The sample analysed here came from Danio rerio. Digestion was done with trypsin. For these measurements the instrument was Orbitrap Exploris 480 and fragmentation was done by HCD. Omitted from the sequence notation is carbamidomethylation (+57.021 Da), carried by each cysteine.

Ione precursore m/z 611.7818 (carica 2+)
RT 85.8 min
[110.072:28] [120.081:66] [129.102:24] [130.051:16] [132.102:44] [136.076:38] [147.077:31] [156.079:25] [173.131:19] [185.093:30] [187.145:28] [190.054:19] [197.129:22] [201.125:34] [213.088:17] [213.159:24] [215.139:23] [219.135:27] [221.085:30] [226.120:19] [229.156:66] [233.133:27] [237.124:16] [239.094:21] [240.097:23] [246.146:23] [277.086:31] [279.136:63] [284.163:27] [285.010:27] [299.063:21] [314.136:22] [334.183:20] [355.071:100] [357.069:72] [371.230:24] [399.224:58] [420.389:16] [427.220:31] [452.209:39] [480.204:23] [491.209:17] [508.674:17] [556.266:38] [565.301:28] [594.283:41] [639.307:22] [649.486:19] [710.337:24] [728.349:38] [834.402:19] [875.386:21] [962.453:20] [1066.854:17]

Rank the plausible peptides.
PSELETAM[+15.9949]ESL (confidence 99%)

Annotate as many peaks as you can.
399.224: a4
132.102: y1
728.349: b7
556.266: b5
201.125: y2-H2O
427.220: b4
185.093: b2
219.135: y2
710.337: b7-H2O
314.136: b3
639.307: b6-H2O
875.386: b8

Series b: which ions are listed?
b2, b3, b4, b5, b7 and b8.

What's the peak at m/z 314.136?
You are looking at b3 at m/z 314.136, which corresponds to the first 3 residues (PSE), charge 1+.

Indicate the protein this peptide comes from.
Protein S100 (s100a10a, Q5XJJ5), residues 2 to 12.

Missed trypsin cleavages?
Missed sites: 0.